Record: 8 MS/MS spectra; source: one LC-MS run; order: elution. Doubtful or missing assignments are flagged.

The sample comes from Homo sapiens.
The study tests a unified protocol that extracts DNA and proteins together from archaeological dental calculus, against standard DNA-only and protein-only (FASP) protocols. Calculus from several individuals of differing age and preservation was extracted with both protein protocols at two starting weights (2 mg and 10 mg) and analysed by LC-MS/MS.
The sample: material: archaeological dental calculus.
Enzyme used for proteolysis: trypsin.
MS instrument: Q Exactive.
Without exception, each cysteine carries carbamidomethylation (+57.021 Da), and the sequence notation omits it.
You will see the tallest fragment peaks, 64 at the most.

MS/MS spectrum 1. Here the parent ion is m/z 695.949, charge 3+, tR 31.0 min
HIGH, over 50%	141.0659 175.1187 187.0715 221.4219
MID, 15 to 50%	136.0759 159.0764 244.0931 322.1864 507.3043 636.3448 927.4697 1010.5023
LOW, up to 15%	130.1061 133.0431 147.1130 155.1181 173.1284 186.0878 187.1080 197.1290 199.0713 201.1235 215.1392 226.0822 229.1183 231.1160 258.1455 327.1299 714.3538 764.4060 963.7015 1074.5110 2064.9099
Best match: ADGESCSASM(ox)M(ox)YQEGKFR - 99%
Matched intensity: 63%
Source protein: Antithrombin-III (SERPINC1, P01008)
Location: 274-291
Species: Homo sapiens
Stretches of unproven order: A1-D2, E4-M10, G15-K16
Interpreted peaks: 133.0431 imm. C(cam); 136.0759 imm. Y; 159.0764 a2; 175.1187 y1; 187.0715 b2; 226.0822 b3-H2O; 244.0931 b3; 322.1864 y2; 507.3043 y4; 636.3448 y5; 764.4060 y6; 927.4697 y7; 1010.5023 y8-CH4SO; 1074.5110 y8

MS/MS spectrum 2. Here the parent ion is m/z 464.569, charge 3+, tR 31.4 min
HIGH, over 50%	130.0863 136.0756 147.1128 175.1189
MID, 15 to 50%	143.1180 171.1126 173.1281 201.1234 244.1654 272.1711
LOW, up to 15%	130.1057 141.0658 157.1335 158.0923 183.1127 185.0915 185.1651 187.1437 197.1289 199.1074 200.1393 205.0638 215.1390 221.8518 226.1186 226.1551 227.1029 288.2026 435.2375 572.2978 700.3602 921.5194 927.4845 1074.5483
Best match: LGM(ox)FNIQHCKK - 99%
Matched intensity: 31%
Source protein: Alpha-1-antitrypsin (SERPINA1, P01009)
Location: 248-258
Species: Homo sapiens
Stretches of unproven order: L1-G2, N5-I6, C9-K10
Interpreted peaks: 130.0863 y1-NH3; 143.1180 a2; 147.1128 y1; 171.1126 b2; 435.2375 y3; 572.2978 y4; 700.3602 y5; 927.4845 y7; 1074.5483 y8

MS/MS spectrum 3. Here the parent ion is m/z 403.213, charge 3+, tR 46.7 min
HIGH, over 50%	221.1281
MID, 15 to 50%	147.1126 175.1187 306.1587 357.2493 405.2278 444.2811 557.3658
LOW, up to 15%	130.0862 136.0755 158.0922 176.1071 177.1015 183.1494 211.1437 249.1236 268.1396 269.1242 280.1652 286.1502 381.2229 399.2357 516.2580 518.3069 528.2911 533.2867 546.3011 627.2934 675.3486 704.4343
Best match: ERLFEQVMR - 99%
Matched intensity: 38%
Source protein: Myeloperoxidase (MPO, P05164)
Location: 570-578
Species: Homo sapiens
Stretches of unproven order: E1-R2
Interpreted peaks: 158.0922 y1-NH3; 175.1187 y1; 268.1396 b2-H2O; 269.1242 b2-NH3; 286.1502 b2; 306.1587 y2; 381.2229 b3-H2O; 399.2357 b3; 405.2278 y3; 516.2580 y4-NH3; 518.3069 a4; 528.2911 b4-H2O; 533.2867 y4; 546.3011 b4; 675.3486 b5
Probable co-eluting peptide: TFISPIK, charge 2, m/z 403.24; its peaks: 147.1126 y1; 249.1236 b2; 357.2493 y3; 444.2811 y4; 557.3658 y5; 704.4343 y6

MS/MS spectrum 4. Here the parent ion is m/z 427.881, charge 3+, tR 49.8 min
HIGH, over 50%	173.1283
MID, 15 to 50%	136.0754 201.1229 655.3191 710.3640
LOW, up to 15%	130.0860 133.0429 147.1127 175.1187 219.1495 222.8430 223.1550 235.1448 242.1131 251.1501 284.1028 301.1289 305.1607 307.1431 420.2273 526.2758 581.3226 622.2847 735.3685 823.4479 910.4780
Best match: FVYHLSDLCK - 95%
Matched intensity: 26%
Source protein: Immunoglobulin J chain (JCHAIN, P01591)
Location: 83-92
Species: Homo sapiens
Stretches of unproven order: F1-H4, S6-D7
Interpreted peaks: 130.0860 y1-NH3; 133.0429 imm. C(cam); 136.0754 imm. Y; 147.1127 y1; 219.1495 a2; 307.1431 y2; 420.2273 y3; 622.2847 y5; 735.3685 y6

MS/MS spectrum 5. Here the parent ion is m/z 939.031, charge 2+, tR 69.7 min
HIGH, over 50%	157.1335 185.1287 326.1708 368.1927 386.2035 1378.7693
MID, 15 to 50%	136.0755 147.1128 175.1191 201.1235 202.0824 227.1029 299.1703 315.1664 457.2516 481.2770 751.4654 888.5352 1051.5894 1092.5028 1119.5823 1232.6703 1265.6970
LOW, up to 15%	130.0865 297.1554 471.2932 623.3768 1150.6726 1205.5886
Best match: ALNSIIDVYHKYSLIK - 99%
Matched intensity: 74%
Source protein: Protein S100-A8 (S100A8, P05109)
Location: 8-23
Species: Homo sapiens
Stretches of unproven order: A1-L2, Y12-I15
Interpreted peaks: 130.0865 y1-NH3; 136.0755 imm. Y; 147.1128 y1; 157.1335 a2; 185.1287 b2; 201.1235 int. SI; 202.0824 int. NS; 297.1554 int. LNS-H2O; 299.1703 b3; 315.1664 int. LNS; 368.1927 b4-H2O; 386.2035 b4; 481.2770 b5-H2O; 623.3768 y5; 751.4654 y6; 888.5352 y7; 1051.5894 y8; 1150.6726 y9; 1265.6970 y10; 1378.7693 y11

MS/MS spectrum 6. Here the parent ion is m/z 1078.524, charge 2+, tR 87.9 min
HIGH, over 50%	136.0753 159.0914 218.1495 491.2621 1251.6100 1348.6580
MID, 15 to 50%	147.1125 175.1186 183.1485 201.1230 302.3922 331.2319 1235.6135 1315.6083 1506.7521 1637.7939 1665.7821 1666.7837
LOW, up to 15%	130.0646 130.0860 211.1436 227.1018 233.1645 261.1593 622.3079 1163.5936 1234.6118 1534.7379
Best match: LGMDGYRGISLANWMCLAK - 90%
Matched intensity: 74%
Source protein: Lysozyme C (LYZ, P61626)
Location: 33-51
Species: Homo sapiens
Stretches of unproven order: L1-L11
Interpreted peaks: 130.0860 y1-NH3; 136.0753 imm. Y; 147.1125 y1; 159.0914 imm. W; 201.1230 y2-NH3; 218.1495 y2; 331.2319 y3; 491.2621 y4; 622.3079 y5; 1163.5936 b11; 1234.6118 b12; 1235.6135 b12 isotope; 1348.6580 b13; 1506.7521 a14; 1534.7379 b14; 1637.7939 a15; 1665.7821 b15; 1666.7837 b15 isotope

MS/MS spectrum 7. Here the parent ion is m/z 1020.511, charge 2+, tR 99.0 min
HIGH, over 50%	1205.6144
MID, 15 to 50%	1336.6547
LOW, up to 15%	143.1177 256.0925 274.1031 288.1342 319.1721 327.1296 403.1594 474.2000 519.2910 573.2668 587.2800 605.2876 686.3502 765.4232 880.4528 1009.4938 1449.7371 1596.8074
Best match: none found

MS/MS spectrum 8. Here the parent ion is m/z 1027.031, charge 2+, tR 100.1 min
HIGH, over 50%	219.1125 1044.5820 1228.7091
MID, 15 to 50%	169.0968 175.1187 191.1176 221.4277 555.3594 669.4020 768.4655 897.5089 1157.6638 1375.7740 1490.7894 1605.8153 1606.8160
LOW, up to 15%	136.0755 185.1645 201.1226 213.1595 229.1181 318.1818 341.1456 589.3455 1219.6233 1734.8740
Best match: unassigned
Part of the spectrum fits: AFVENDFALFEVNPLAVR, charge 2, m/z 1026.04; its peaks: 175.1187 y1; 219.1125 b2; 318.1818 b3; 555.3594 y5; 669.4020 y6; 1044.5820 y9; 1157.6638 y10; 1228.7091 y11; 1375.7740 y12